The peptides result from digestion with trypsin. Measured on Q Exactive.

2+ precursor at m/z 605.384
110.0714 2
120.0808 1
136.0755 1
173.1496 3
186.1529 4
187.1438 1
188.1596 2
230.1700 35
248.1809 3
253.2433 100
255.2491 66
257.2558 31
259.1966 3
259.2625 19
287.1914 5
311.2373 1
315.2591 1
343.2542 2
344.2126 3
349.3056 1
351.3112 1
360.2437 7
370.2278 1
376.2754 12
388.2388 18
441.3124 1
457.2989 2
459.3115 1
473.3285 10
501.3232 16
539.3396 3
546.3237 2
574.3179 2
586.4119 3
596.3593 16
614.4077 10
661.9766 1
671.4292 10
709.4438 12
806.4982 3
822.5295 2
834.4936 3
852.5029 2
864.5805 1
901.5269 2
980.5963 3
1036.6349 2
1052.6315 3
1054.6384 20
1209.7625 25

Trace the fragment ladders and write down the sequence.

A neutral mass of 1208.753 Da follows from the precursor at m/z 605.384 with charge 2+.

From a start of water plus a proton (19.018), the y ions read from the C-terminal end:
y1 376.2754: +357.2576 = K(+229.16)
y2 539.3396: +163.0642 = Y
y3 596.3593: +57.0197 = G
y4 709.4438: +113.0845 = L/I
y5 822.5295: +113.0857 = L/I
The last y ion falls 387.23 short of MH+, which corresponds to possibly A + S, or G + T, after taking off the terminal +229.16

b ladder, starting at 1.007 for a proton, read from the N-terminus:
b1 287.1914: +286.1841 = G with the terminal +229.16
b2 388.2388: +101.0474 = T
b3 501.3232: +113.0844 = L/I
b4 614.4077: +113.0845 = L/I
b5 671.4292: +57.0215 = G
b6 834.4936: +163.0644 = Y
Step from the final b ion to the whole peptide (MH+ - H2O): 357.26 = K(+229.16)

The matched sequence, [+229.1629]-GTILGYK[+229.1629], has a theoretical mass of 1208.753 Da. The masses do not tell L from I, so that choice is not read from the ladders.

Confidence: 0.99
Annotation: 376.28 (y1), 539.34 (y2), 596.36 (y3), 709.44 (y4), 822.53 (y5), 287.19 (b1), 388.24 (b2), 501.32 (b3), 614.41 (b4), 671.43 (b5), 834.49 (b6), 370.23 (b2-H2O), 259.20 (a1), 360.24 (a2), 473.33 (a3), 586.41 (a4), 806.50 (a6), 1209.76 (prec), 136.08 (imm(Y)), 230.17 (whole tag)